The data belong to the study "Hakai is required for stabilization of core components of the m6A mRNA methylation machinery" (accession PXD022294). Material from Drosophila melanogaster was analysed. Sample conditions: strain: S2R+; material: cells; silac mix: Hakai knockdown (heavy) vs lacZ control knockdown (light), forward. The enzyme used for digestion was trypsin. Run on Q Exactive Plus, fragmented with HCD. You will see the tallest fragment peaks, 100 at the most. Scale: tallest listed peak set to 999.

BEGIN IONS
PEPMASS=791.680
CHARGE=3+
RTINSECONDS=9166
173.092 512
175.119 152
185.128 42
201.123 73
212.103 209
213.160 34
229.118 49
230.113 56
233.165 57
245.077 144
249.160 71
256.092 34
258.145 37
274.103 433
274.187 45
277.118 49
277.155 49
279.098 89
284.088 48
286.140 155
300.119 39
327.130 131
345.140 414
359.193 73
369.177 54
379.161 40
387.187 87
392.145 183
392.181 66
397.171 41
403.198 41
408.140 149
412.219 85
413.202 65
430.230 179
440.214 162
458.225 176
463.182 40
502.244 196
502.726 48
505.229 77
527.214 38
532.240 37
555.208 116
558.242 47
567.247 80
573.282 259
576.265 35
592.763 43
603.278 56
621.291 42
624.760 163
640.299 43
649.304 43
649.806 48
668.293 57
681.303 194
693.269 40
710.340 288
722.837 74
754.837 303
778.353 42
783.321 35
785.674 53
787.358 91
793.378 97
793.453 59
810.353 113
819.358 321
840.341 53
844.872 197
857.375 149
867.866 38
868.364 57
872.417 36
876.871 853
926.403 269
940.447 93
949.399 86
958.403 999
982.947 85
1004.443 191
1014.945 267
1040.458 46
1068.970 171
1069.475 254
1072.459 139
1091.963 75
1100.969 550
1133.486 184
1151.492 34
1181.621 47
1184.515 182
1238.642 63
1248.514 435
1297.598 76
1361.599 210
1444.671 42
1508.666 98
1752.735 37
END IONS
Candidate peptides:
- ATGDLYDEFIDEFM(ox)HAC(nem)VR, probability 0.99
PTMs: oxidation on M14 and N-ethylmaleimide on C17 | Chemical formula: C104H149N25O35S2 | Monoisotopic mass: 2372.0089 Da | Cleavages seen: 18 of 18
Matched peaks:
b2	173.09
y1	175.12
internal DL-CO	201.12
b3-H2O	212.10
internal DL	229.12
b3	230.11
internal DE	245.08
internal LY-CO	249.16
internal TGD-H2O	256.09
internal TGD	274.10
y2	274.19
internal EF	277.12
internal LY	277.16
internal YD	279.10
internal GDL	286.14
b4-H2O	327.13
b4	345.14
internal TGDL	387.19
internal DEF	392.15
internal DLY	392.18
internal YDE	408.14
a5	430.23
b5-H2O	440.21
b5	458.23
y3	502.24
y7(2+)	502.73
internal DEFI	505.23
internal YDEF	555.21
y8-H2O(2+)	558.24
y8(2+)	567.25
y4	573.28
y9-CH4SO(2+)	592.76
b6-H2O	603.28
b6	621.29
y9(2+)	624.76
y10-CH4SO(2+)	649.30
y10-CH4SO(2+) 13C	649.81
y10(2+)	681.30
y5	710.34
y11-CH4SO(2+)	722.84
y11(2+)	754.84
precursor-H2O(3+)	785.67
y12-CH4SO(2+)	787.36
y6-CH4SO	793.38
y12-H2O(2+)	810.35
y12(2+)	819.36
y13-CH4SO(2+)	844.87
y6	857.38
y13-H2O(2+)	867.87
y13-NH3(2+)	868.36
y13(2+)	876.87
y14-CH4SO(2+)	926.40
y7-CH4SO	940.45
y14-H2O(2+)	949.40
y14(2+)	958.40
y15-CH4SO(2+)	982.95
y7	1004.44
y15(2+)	1014.95
y16-CH4SO(2+)	1040.46
y17-CH4SO(2+)	1068.97
y17-CH4SO(2+) 13C	1069.48
y16(2+)	1072.46
y17-H2O(2+)	1091.96
y17(2+)	1100.97
y8	1133.49
y18(2+)	1151.49
y9-CH4SO	1184.52
y9	1248.51
y10-CH4SO	1297.60
y10	1361.60
y11-CH4SO	1444.67
y11	1508.67
y13	1752.74